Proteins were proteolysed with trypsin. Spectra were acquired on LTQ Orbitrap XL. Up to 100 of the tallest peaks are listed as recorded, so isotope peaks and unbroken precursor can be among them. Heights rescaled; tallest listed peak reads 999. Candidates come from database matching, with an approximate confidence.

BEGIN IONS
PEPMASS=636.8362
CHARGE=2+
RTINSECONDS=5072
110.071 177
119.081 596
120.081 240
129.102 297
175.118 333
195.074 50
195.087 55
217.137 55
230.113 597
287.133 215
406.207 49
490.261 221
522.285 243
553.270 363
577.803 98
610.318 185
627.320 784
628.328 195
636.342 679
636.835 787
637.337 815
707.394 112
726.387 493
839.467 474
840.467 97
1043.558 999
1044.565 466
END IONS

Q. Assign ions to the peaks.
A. 110.071: H immonium; 120.081: F immonium; 175.118: y1; 230.113: b2; 287.133: b3; 490.261: y4; 522.285: y9(2+); 577.803: y10-NH3(2+); 627.320: y5; 628.328: y5 isotope; 636.835: prec(2+); 637.337: prec(2+) isotope; 726.387: y6; 839.467: y7; 840.467: y7 isotope; 1043.558: y9; 1044.565: y9 isotope

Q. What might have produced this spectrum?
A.
* TQGFLVHSVER | 99%

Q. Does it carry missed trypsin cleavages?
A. No missed sites.

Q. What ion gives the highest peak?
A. m/z 1043.558 is due to y9, that is, the last 9 residues (GFLVHSVER), charge 1+.

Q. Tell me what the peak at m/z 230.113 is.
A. m/z 230.113: b2, the first 2 residues (TQ), charge 1+.

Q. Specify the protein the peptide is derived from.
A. Chemotaxis protein (PP_4393, Q88ER0), residues 102 to 112.